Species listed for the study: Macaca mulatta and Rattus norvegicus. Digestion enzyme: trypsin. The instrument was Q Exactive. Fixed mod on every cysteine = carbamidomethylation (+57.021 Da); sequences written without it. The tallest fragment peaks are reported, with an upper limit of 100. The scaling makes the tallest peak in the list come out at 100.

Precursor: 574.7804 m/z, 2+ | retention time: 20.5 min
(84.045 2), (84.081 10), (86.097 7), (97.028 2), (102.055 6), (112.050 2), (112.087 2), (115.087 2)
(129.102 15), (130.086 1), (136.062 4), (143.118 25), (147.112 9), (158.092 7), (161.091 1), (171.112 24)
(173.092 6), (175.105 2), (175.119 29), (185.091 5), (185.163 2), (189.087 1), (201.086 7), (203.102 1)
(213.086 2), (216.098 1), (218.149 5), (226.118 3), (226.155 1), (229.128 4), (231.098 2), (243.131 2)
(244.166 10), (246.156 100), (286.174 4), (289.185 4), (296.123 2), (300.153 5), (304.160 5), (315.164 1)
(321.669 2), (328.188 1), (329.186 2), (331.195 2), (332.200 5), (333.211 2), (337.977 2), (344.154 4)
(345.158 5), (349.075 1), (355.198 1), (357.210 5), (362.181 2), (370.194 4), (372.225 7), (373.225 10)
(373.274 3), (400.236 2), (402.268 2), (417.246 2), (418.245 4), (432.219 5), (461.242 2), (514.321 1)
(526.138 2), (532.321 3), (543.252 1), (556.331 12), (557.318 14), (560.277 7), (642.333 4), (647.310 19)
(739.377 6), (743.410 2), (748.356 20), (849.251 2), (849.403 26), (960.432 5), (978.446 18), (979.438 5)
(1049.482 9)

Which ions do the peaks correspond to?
{"y1 +R": 175.12, "y2 +E": 304.16, "y3 +Q": 432.22, "y4 +Q": 560.28, "y5 +S": 647.31, "y6 +T": 748.36, "y7 +T": 849.40, "y8 +E": 978.45, "y9 +A": 1049.48, "b2 +VA": 171.11, "b3 +E": 300.15, "y1-NH3": 158.09, "y4-NH3": 543.25, "y8-H2O": 960.43, "a2": 143.12, "int(SQQ)": 344.15, "immonium E-H2O": 84.05, "immonium E": 102.06, "immonium R-NH3": 112.09}

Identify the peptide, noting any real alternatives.
VAETTSQQER (secure)

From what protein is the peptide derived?
Paralemmin-1 (EGK_09818, G7NL28, Macaca mulatta), residues 4 to 13; the same sequence is also encoded elsewhere (other genes: 1).

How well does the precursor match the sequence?
Calculated m/z: 574.7807; error: -0.6 ppm.

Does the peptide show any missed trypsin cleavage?
Missed cleavages: none.

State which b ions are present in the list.
b2 and b3.